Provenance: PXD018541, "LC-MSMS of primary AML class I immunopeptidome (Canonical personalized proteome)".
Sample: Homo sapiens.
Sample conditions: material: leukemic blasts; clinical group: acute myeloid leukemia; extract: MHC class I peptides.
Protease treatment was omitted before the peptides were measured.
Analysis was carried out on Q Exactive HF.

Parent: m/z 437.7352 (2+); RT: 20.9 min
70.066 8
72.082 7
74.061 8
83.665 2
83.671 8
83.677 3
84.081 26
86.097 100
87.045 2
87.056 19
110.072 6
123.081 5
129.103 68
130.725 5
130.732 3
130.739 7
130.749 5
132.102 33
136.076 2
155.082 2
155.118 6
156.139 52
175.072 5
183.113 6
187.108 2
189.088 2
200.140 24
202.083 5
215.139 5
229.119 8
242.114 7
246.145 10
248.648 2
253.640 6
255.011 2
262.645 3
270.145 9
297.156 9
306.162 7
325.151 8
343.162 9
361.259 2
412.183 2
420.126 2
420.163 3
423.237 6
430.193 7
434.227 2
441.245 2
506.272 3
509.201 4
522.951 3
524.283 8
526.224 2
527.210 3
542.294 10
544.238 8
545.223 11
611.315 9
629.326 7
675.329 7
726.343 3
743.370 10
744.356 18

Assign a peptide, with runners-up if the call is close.
KAPGSTSNL
How sure: 99%
Other contenders: none found

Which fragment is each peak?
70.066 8 immonium P
72.082 7 ?
74.061 8 immonium T
83.665 2 ?
83.671 8 ?
83.677 3 ?
84.081 26 immonium K-NH3
86.097 100 immonium L/I
87.045 2 ?
87.056 19 immonium N
110.072 6 ?
123.081 5 ?
129.103 68 ?
130.725 5 ?
130.732 3 ?
130.739 7 ?
130.749 5 ?
132.102 33 y1+
136.076 2 ?
155.082 2 int(PG)
155.118 6 ?
156.139 52 ?
175.072 5 ?
183.113 6 b2-NH3+
187.108 2 ?
189.088 2 int(ST)
200.140 24 b2+
202.083 5 int(SN)
215.139 5 ?
229.119 8 y2-NH3+
242.114 7 int(PGS)
246.145 10 y2+
248.648 2 ?
253.640 6 ?
255.011 2 ?
262.645 3 b6-H2O++
270.145 9 ?
297.156 9 ?
306.162 7 b7-H2O++
325.151 8 ?
343.162 9 int(PGST)
361.259 2 ?
412.183 2 ?
420.126 2 ?
420.163 3 ?
423.237 6 b5-H2O+
430.193 7 int(PGSTS)
434.227 2 y4+
441.245 2 b5+
506.272 3 ?
509.201 4 ?
522.951 3 ?
524.283 8 b6-H2O+
526.224 2 ?
527.210 3 ?
542.294 10 b6+
544.238 8 int(PGSTSN)
545.223 11 ?
611.315 9 b7-H2O+
629.326 7 b7+
675.329 7 y7+
726.343 3 b8-NH3+
743.370 10 b8+
744.356 18 ?

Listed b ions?
b2, b5, b6, b7 and b8.